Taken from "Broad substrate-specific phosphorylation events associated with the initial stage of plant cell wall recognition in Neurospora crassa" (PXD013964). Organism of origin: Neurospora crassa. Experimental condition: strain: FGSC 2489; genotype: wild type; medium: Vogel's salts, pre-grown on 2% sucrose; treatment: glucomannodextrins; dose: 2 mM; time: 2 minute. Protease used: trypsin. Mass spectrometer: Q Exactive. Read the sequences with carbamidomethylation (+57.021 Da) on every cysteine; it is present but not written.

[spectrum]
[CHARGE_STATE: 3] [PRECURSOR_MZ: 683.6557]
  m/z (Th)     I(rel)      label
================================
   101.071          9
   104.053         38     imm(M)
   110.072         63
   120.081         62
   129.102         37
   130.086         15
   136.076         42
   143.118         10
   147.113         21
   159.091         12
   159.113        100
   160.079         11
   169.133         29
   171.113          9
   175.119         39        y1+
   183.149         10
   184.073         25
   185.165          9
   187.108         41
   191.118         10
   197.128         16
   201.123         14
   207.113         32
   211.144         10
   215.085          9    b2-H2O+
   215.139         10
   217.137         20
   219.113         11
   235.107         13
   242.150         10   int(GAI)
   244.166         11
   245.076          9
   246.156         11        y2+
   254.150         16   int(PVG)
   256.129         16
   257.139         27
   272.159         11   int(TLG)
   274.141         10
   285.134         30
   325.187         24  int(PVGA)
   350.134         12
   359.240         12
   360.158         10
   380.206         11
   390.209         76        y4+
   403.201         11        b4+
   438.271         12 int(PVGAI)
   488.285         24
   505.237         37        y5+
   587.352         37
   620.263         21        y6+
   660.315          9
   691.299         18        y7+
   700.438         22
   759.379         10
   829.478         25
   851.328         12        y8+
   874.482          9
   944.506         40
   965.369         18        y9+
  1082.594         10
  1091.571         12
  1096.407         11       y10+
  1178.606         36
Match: MTLGLPVGAIMNCADN[Deamidated]SGAR (0.99)
Precursor mass error: -1.8 ppm
Backbone bonds with an ion: 10 of 19
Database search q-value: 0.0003
Protein: 60S ribosomal protein L23 (NCU02905, Q7SHJ9)
Location: 15-34